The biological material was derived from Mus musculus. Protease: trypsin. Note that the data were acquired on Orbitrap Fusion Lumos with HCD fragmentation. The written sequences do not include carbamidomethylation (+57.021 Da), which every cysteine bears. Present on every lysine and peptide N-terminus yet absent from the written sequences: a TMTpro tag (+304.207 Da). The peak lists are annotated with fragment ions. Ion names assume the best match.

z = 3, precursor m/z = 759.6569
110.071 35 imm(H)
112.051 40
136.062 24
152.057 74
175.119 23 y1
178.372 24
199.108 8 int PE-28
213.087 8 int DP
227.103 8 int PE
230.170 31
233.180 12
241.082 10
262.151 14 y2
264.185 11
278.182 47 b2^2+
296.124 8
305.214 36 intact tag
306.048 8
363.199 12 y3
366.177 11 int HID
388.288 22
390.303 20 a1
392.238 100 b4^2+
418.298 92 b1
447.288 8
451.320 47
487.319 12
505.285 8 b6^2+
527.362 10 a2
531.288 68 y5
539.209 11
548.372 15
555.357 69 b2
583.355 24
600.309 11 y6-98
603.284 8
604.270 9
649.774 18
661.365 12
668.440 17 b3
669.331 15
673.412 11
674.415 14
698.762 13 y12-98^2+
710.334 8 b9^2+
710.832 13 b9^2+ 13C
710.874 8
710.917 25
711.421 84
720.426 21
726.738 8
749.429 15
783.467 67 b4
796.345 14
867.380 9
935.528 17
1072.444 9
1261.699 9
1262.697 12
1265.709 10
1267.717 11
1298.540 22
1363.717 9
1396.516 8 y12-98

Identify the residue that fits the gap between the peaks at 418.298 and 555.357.
Between the peaks lies a gap of 137.059, matching histidine (H), for which the residue mass is 137.059.

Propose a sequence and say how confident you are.
#1 IHIDPES[+79.9663]QDCS[+79.9663]PATSR (99%)

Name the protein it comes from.
PDZ and LIM domain protein 4 (Pdlim4, P70271), residues 101 to 116.